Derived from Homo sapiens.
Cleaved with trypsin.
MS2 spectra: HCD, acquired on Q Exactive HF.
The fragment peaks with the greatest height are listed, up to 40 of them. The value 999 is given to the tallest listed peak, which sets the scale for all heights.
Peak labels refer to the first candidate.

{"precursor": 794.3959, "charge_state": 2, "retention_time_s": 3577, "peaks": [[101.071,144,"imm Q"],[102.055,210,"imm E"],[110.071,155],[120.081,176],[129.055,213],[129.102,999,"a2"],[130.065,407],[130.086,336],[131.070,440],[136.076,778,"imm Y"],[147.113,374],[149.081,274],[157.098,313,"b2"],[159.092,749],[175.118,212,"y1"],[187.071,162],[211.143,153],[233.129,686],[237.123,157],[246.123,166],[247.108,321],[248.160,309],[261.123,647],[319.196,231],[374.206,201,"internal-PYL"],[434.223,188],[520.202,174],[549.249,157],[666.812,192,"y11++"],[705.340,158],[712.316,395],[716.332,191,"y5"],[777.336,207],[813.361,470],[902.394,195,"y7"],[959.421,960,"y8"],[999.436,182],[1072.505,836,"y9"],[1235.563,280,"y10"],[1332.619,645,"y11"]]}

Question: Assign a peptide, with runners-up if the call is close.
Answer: GVVPYLGGEQSYYR (firm, 99%)

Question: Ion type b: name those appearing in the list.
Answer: b2.

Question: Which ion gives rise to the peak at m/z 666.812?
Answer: The identity of the m/z 666.812 peak is y11++: the last 11 residues (PYLGGEQSYYR), charge 2+.